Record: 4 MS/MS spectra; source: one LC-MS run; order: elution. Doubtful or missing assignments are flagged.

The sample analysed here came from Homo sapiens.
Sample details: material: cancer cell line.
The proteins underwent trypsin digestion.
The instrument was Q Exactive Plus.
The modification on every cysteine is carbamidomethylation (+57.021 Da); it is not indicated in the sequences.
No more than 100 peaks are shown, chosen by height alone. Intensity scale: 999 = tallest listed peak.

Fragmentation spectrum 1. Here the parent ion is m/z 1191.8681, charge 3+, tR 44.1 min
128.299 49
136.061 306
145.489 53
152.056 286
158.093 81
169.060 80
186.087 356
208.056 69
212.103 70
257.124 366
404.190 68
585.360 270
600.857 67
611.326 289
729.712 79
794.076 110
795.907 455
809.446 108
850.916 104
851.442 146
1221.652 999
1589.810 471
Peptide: NAAFGQSGGAGSDSNS(ph)PGNVQPNSAPSVESHPVLEK - 35% / NAAFGQSGGAGSDS(ph)NSPGNVQPNSAPSVESHPVLEK - 5% / NAAFGQS(ph)GGAGSDSNSPGNVQPNSAPSVESHPVLEK - 5% / NAAFGQSGGAGS(ph)DSNSPGNVQPNSAPSVESHPVLEK - 5%
Neutral mass: 3572.582 Da
Fragment assignments, assuming the first: 585.360 (y5), 809.446 (y7), 1221.652 (y11), 611.326 (y11++), 795.907 (y15++), 186.087 (b2), 257.124 (b3), 404.190 (b4), 169.060 (b2-NH3), 158.093 (a2), 212.103 (int PN)

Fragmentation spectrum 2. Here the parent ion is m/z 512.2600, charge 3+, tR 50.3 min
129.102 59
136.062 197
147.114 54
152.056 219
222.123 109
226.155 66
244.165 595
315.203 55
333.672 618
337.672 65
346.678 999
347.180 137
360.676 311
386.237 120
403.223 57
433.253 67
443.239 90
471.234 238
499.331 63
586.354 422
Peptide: HYGITS(ph)PISLAAPK - 90% / HYGIT(ph)SPISLAAPK - 10%
Modified residues: phosphorylation on S6 | Molecular formula: C67H108N17O22P | Theoretical neutral mass: 1533.7592 Da | Taxon: Homo sapiens | Neutral mass: 1533.758 Da | Order not fixed by the main ion series: H1-I4, T5-I8
Fragment assignments, assuming the first: 147.114 (y1), 244.165 (y2), 315.203 (y3), 386.237 (y4), 499.331 (y5), 586.354 (y6), 471.234 (b4), 129.102 (y1-H2O), 226.155 (y2-H2O), 433.253 (y9-H3PO4++), 443.239 (a4)

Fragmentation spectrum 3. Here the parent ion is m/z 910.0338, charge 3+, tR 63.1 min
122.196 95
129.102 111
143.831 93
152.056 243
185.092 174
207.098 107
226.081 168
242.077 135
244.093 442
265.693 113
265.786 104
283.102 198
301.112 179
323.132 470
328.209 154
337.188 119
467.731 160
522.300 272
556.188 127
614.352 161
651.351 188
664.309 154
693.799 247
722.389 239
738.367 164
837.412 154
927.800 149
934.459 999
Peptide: (pyro)-QPNEGSSSQEEEGPSTS(ph)PDAESLFR - 65% / (pyro)-QPNEGSSSQEEEGPS(ph)TSPDAESLFR - 15% / (pyro)-QPNEGSSSQEEEGPST(ph)SPDAESLFR - 5%
Taxon: Homo sapiens | Neutral mass: 2727.080 Da
Fragment assignments, assuming the first: 522.300 (y4), 651.351 (y5), 722.389 (y6), 837.412 (y7), 934.459 (y8), 467.731 (y8++), 693.799 (y12++), 323.132 (b3), 185.092 (int PS), 226.081 (int NE-H2O), 244.093 (int NE), 283.102 (int NEG-H2O), 301.112 (int NEG)

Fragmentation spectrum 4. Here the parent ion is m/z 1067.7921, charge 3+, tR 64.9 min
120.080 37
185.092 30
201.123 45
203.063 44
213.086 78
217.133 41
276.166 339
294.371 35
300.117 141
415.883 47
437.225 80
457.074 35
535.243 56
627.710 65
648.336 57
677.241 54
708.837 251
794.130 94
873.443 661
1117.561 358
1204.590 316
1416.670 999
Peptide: TCNS(ph)PQNSTDSVSDIVPDSPFPGALGSDTR - 35% / TCNSPQNS(ph)TDSVSDIVPDSPFPGALGSDTR - 5% / TCNSPQNSTDS(ph)VSDIVPDSPFPGALGSDTR - 5% / TCNSPQNSTDSVS(ph)DIVPDSPFPGALGSDTR - 5%
Neutral mass: 3200.354 Da
Fragment assignments, assuming the first: 276.166 (y2), 535.243 (y5), 648.336 (y6), 873.443 (y9), 437.225 (y9++), 1117.561 (y11), 1204.590 (y12), 1416.670 (y14), 708.837 (y14++), 185.092 (int SP), 213.086 (int PD), 300.117 (int PDS), 120.080 (F immonium)